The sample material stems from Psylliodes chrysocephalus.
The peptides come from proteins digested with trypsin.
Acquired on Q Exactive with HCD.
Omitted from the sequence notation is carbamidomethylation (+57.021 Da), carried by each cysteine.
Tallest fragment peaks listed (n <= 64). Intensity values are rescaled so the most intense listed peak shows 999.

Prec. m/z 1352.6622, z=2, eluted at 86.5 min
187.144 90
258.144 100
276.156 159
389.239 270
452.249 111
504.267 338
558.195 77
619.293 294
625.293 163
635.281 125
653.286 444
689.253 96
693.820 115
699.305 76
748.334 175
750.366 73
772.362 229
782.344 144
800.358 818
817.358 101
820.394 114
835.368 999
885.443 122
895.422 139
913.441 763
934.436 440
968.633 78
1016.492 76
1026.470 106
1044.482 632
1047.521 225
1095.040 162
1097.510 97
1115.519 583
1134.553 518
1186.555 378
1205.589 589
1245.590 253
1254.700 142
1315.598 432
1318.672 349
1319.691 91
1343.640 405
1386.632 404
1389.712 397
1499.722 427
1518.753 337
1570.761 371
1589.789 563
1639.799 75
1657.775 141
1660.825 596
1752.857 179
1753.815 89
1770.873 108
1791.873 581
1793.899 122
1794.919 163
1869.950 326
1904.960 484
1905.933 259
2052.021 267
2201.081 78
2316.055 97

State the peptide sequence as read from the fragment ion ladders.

Precursor: m/z 1352.6622; charge: 2+; neutral mass: 2703.310 Da.

Reading the y ions from the C-terminus, with water plus a proton (19.018) as the start:
y2 276.156: +257.138 = a gap consistent with E + K, or R + T
y3 389.239: +113.083 = L/I
y4 504.267: +115.028 = D
y5 619.293: +115.026 = D
y6 748.334: +129.041 = E
y7 835.368: +87.034 = S
y8 934.436: +99.068 = V
y9 1047.521: +113.085 = L/I
y10 1134.553: +87.032 = S
y11 1205.589: +71.036 = A
y12 1318.672: +113.083 = L/I
y13 1389.712: +71.040 = A
y14 1518.753: +129.041 = E
y15 1589.789: +71.036 = A
y16 1660.825: +71.036 = A
y17 1791.873: +131.048 = M
y18 1904.960: +113.087 = L/I
y19 2052.021: +147.061 = F
From: last y ion; to: whole peptide (MH+); difference: 652.30 = a stretch that the mass alone does not identify

b fragments, read from the N-terminus, starting with one proton (1.007):
b(n) 653.286: +652.279 = a stretch that the mass alone does not identify
b(n) 800.358: +147.072 = F
b(n) 913.441: +113.083 = L/I
b(n) 1044.482: +131.041 = M
b(n) 1115.519: +71.037 = A
b(n) 1186.555: +71.036 = A
b(n) 1315.598: +129.043 = E
b(n) 1386.632: +71.034 = A
b(n) 1499.722: +113.090 = L/I
b(n) 1570.761: +71.039 = A
b(n) 1657.775: +87.014 = S
b(n) 1770.873: +113.098 = L/I
b(n) 1869.950: +99.077 = V

So far the sequence reads {652.279}FLMAAEALASLVSEDDL{257.138}, with masses in place of the unread parts. Any L could be I.

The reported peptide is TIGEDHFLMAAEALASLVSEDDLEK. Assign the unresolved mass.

The gap of 652.279 is TIGEDH, calculated 652.282.
The gap of 257.138 is EK, calculated 257.138.
The peptide's calculated mass is 2703.295 Da.

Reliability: 99%
Interpreted peaks: y7 835.37 | b7 800.36 | b8 913.44 | b9 1044.48 | y16 1660.83 | y11 1205.59 | b10 1115.52 | y17 1791.87 | y15 1589.79 | y10 1134.55 | y18 1904.96 | b6 653.29 | y8 934.44 | b12 1315.60 | b14 1499.72 | parent-H2O^2 1343.64 | b13 1386.63 | y13 1389.71 | b11 1186.56 | b15 1570.76 | y12 1318.67 | y4 504.27 | y14 1518.75 | b18 1869.95 | y5 619.29 | y3 389.24 | y19 2052.02 | y23^2 1245.59 | a7 772.36 | y9 1047.52 | b17-H2O 1752.86 | y6 748.33 | a6 625.29 | y20^2 1095.04 | y2 276.16 | b7-H2O 782.34 | b16 1657.78 | b6-H2O 635.28 | a8 885.44 | b13^2 693.82 | b16-H2O^2 820.39 | b17 1770.87 | b9-H2O 1026.47 | y7-H2O 817.36 | y2-H2O 258.14 | b10-H2O 1097.51 | b22 2316.06 | a2 187.14 | a9 1016.49 | b14^2 750.37